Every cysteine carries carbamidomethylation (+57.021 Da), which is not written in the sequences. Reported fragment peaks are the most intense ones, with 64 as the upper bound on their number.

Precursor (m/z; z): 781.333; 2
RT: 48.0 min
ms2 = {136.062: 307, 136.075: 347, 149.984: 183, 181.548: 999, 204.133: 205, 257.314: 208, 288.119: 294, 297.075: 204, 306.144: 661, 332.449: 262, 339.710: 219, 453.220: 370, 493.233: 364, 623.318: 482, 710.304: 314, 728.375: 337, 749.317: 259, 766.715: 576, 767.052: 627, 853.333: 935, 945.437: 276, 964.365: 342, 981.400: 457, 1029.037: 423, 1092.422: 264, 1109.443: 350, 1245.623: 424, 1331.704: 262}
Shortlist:
* AAYFQQGDM(ox)ESNGK [0.90]
PTMs: oxidation on M9
Elemental formula: C65H96N18O25S
Calculated monoisotopic mass: 1560.6515 Da
Intensity explained: 41%
Protein: Glucose-6-phosphate isomerase (Gpi, P06745)
Position in protein: 349-362
Species: Mus musculus
Observed mass: 1560.651 Da
Order not shown by the fragments: G7-N12, G13-K14
Peak annotations: 136.075 Y immonium; 204.133 y2; 306.144 b3; 453.220 b4; 710.304 y12++; 749.317 b7-NH3; 853.333 y8; 964.365 y9-NH3; 981.400 y9; 1092.422 y10-NH3; 1109.443 y10

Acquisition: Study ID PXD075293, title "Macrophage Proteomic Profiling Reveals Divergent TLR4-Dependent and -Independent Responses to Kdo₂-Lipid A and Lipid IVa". Source organism: Mus musculus. Experimental condition: strain: immortalized bone-marrow-derived macrophages (iBMDM); material: cells; genotype: wild type; treatment: Pam3CSK4 priming then transfected Kdo2-lipid A (double stimulation); time: 6 h priming then 24 h transfection. Cleaved with trypsin. The spectra come from LTQ Orbitrap Elite, and fragmentation was by HCD.